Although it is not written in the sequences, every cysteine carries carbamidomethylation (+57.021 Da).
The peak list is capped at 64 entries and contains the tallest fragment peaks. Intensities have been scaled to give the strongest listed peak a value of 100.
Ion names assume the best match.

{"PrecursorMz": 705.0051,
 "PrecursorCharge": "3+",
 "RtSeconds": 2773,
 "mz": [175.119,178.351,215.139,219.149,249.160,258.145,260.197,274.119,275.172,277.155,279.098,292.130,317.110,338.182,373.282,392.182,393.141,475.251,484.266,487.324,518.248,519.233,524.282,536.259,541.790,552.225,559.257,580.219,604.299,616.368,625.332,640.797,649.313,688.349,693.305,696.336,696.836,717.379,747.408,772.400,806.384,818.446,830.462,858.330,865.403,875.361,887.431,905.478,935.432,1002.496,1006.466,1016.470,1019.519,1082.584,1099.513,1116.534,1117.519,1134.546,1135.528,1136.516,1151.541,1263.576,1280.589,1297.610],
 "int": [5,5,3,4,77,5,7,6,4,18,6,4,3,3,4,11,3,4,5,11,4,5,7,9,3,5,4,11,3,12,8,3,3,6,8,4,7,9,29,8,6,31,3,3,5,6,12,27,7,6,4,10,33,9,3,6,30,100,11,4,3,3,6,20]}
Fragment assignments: y_9 = 1117.519, y_7 = 887.431, y_8 = 1016.470, b_5 = 536.259, y_5 = 625.332, y_6 = 772.400, y_4 = 524.282, y_1 = 175.119, b_5-NH3 = 519.233, b_8-H2O = 865.403, y_9^2 = 559.257, b_5-H2O = 518.248, y_9-H2O = 1099.513, y_2 = 338.182
Peptide: QNHGVPYSLTEDFTSVYR (0.99)
Formula: C94H137N25O31 | Monoisotopic mass: 2111.9912 Da | Precursor mass error: +1.1 ppm | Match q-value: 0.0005

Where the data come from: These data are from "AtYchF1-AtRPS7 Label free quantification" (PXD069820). Biological source: Arabidopsis thaliana. The sample: material: whole seedlings; time: 11 days old. Digestion of the proteins employed trypsin. Mass spectrometer Orbitrap Fusion Lumos, fragmentation HCD.